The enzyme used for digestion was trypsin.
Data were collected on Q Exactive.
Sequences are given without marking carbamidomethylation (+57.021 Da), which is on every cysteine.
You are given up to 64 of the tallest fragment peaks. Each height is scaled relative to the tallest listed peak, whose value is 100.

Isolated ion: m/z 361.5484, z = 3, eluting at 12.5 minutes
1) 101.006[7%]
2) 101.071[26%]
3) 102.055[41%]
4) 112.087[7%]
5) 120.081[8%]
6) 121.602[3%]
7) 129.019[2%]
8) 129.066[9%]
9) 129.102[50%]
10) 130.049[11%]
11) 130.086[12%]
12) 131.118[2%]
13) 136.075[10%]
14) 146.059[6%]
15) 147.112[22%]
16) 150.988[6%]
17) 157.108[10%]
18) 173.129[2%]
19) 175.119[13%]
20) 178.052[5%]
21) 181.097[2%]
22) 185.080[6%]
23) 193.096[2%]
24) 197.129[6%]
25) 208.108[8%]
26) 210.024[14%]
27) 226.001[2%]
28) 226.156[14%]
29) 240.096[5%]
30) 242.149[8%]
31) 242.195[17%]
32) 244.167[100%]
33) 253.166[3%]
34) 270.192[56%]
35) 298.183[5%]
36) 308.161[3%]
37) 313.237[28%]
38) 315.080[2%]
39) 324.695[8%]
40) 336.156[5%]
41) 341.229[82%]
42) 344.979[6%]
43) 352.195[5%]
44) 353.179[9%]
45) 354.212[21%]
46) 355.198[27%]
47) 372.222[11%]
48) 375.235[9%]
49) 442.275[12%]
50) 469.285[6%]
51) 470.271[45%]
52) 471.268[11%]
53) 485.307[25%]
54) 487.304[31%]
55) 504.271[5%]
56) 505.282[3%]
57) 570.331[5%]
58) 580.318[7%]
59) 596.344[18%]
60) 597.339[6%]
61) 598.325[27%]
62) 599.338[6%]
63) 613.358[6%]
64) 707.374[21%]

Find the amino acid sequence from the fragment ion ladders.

In neutral form, the 3+ precursor at m/z 361.5484 has a mass of 1081.623 Da.

Starting from water plus a proton (19.018), the y series reads from the C-terminus:
y1 147.112: +128.094 = K
y2 244.167: +97.055 = P
y3 372.222: +128.055 = Q
y4 485.307: +113.085 = L/I
y5 613.358: +128.051 = Q
Interval from the last y ion to the full peptide (MH+): 469.27 = an open gap

b ladder from the N-terminus, baseline proton = 1.007:
b2 270.192: +269.185 = a gap consistent with L/I + R
b3 341.229: +71.037 = A
b4 470.271: +129.042 = E
b5 598.325: +128.054 = Q

What the steps support is <gap 269.185>AEQLQPK; they leave the rest open. Each L may be isoleucine.

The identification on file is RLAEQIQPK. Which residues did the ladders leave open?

RL accounts for the 269.185 gap (calc. 269.185).
Calculated mass 1081.624 Da; observed 1081.623 Da.

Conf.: confident, 99%
Explained peaks:
147.112 y1+
244.167 y2+
372.222 y3+
485.307 y4+
613.358 y5+
270.192 b2+
341.229 b3+
470.271 b4+
598.325 b5+
129.102 y1-H2O+
130.086 y1-NH3+
226.156 y2-H2O+
354.212 y3-H2O+
355.198 y3-NH3+
596.344 y5-NH3+
253.166 b2-NH3+
580.318 b5-H2O+
242.195 a2+
313.237 a3+
442.275 a4+
570.331 a5+
242.149 internal-QI
101.071 immonium Q
102.055 immonium E
112.087 immonium R-NH3